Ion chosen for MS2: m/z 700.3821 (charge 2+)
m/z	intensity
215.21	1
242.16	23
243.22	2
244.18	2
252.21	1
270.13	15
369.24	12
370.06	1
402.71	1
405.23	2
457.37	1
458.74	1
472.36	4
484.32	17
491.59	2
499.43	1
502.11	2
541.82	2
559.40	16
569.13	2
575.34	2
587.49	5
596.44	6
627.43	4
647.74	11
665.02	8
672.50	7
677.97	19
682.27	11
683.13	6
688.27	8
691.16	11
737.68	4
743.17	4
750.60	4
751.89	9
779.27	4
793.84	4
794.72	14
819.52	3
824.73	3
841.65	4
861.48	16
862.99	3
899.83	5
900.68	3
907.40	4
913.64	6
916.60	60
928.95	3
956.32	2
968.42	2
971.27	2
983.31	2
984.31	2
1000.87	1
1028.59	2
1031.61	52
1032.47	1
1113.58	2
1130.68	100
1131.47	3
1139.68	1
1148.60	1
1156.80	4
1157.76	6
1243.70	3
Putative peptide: (cam)-VIVDPFISNNPK
Probability: 65%
Peak assignments:
242.16 → a2
252.21 → b2-H2O
270.13 → b2
369.24 → b3
370.06 → b3 isotope
472.36 → y4
484.32 → b4
559.40 → y5
672.50 → y6
691.16 → precursor-H2O 2+
819.52 → y7
841.65 → b7
916.60 → y8
1031.61 → y9
1032.47 → y9 isotope
1113.58 → y10-NH3
1130.68 → y10
1139.68 → b10-NH3
1156.80 → b10
1243.70 → y11

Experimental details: Sample from Staphylococcus aureus subsp. aureus str. Newman. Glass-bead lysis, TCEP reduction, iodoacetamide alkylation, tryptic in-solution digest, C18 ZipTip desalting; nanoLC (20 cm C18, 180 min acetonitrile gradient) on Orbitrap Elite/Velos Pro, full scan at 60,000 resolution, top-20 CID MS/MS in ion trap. Sample details: strain: Newman; material: cells; medium: chemically defined medium without methionine; treatment: methionine addition after methionine deprivation; dose: 10 mM methionine. Peptides were produced with trypsin as the protease. Fragment masses are of low resolution, good to about 0.5 m/z.